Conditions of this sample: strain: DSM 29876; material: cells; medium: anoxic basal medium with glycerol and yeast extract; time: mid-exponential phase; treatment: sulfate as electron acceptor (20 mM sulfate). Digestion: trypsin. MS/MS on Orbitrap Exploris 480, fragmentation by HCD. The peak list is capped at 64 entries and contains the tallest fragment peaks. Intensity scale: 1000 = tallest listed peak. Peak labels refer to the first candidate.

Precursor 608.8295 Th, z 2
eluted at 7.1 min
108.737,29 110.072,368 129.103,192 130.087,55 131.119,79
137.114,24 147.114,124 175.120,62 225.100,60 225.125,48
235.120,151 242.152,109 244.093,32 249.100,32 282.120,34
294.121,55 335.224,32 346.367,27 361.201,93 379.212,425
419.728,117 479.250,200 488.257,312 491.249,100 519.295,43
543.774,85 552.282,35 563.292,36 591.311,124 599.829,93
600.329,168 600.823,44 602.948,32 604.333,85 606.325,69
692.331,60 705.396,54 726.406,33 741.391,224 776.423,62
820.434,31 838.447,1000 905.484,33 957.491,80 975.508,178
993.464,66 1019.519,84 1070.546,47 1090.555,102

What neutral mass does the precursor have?
M = (m/z − 1.00728) × 2 = 1215.644 Da.

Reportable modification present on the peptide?
Nope.

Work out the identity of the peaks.
147.114 (y1), 491.249 (y5), 604.333 (y6), 741.391 (y7), 838.447 (y8), 419.728 (y8²⁺), 975.508 (y9), 488.257 (y9²⁺), 552.282 (y10²⁺), 242.152 (b2), 379.212 (b3), 726.406 (b6), 1070.546 (b10), 129.103 (y1-H2O), 130.087 (y1-NH3), 820.434 (y8-H2O), 957.491 (y9-H2O), 479.250 (y9-H2O²⁺), 543.774 (y10-NH3²⁺), 225.125 (b2-NH3), 361.201 (b3-H2O), 599.829 (precursor-H2O²⁺), 235.120 (HP internal), 110.072 (imm(H))

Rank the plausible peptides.
LQHPHISAGEK [99%]

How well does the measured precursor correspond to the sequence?
Theoretical m/z = 608.8253, thus error = +6.9 ppm.